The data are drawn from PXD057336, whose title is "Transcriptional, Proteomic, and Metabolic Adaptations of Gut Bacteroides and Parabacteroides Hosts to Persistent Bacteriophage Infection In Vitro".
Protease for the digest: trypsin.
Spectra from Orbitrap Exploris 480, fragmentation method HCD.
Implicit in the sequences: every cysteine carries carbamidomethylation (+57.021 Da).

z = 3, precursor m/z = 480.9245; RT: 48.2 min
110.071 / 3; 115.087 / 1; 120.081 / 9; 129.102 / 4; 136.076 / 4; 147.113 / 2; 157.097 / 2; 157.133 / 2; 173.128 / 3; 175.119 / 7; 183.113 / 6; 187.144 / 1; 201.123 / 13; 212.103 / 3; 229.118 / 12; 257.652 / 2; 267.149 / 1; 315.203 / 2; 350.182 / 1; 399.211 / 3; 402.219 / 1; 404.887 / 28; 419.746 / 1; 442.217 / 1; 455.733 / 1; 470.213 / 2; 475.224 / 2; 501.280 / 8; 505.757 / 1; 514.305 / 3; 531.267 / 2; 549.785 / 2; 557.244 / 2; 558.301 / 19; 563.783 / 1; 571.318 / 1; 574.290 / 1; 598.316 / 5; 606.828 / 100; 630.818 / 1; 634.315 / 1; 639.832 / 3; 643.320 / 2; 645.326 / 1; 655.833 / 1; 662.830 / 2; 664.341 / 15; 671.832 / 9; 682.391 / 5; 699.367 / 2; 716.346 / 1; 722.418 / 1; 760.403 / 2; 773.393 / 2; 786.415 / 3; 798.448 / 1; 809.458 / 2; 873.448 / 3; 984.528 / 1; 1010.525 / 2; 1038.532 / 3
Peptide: IDPNYRPAPIER
Posterior probability: 0.99
Modifications: none
Formula: C64H101N19O19
Theoretical neutral mass: 1439.7521 Da
Intensity explained: 70%
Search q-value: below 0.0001
Neutral mass: 1439.752 Da
Interpreted peaks: 606.828 (y10 2+), 404.887 (y10 3+), 558.301 (y9 2+), 664.341 (y11 2+), 201.123 (a2), 229.118 (b2), 501.280 (y8 2+), 175.119 (y1), 682.391 (y6), 598.316 (y10-NH3 2+), 136.076 (imm(Y)), 212.103 (internal PN), 549.785 (y9-NH3 2+), 257.652 (y4 2+), 531.267 (internal PNYR), 655.833 (y11-NH3 2+), 984.528 (y8-NH3), 419.746 (y7 2+)